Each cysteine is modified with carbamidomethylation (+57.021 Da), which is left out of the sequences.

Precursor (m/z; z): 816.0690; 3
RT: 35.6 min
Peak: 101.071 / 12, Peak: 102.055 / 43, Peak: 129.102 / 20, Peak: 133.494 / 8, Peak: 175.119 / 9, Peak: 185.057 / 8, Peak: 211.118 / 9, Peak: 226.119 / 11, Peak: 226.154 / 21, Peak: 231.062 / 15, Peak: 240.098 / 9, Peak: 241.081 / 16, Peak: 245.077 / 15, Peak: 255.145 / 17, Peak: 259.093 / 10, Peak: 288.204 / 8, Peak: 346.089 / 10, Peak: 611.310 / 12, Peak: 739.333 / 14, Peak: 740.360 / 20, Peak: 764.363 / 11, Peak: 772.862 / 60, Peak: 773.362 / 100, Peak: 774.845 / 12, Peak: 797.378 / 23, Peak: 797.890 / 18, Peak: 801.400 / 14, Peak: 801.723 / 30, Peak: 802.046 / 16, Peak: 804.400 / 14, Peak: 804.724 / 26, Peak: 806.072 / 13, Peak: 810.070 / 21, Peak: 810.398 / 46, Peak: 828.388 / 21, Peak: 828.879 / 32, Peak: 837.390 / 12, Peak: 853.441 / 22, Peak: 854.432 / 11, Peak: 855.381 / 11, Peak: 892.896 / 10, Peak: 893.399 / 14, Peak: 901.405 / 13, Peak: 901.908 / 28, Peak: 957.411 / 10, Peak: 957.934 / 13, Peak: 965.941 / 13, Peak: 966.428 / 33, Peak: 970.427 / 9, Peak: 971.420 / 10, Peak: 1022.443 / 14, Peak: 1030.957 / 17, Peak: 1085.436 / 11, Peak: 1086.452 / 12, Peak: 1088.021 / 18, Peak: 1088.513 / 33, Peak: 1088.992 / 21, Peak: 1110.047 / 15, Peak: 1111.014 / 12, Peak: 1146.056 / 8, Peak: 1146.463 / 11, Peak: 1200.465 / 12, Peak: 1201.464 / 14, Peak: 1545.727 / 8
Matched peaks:
m/z 101.071: imm(Q)
m/z 175.119: y1
m/z 211.118: b2-NH3
m/z 255.145: y2-NH3
m/z 740.360: y23^3
m/z 797.378: b16^2
m/z 810.070: precursor-H2O^3
m/z 810.398: precursor-NH3^3
m/z 837.390: b17-NH3^2
m/z 853.441: y9
m/z 1088.021: b23^2
m/z 1110.047: y23^2
Peptide call: ARGSSQSQSSTSTATRPGPAGMAPR
Confidence: low
Neutral mass: 2445.185 Da

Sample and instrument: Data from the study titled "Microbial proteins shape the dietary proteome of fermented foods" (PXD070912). The sample: material: tempeh; extract: SDS lysate, S-Trap tryptic peptides. Protease used: trypsin. The peptide ions were fragmented by HCD; the mass spectrometer was Orbitrap Exploris 480.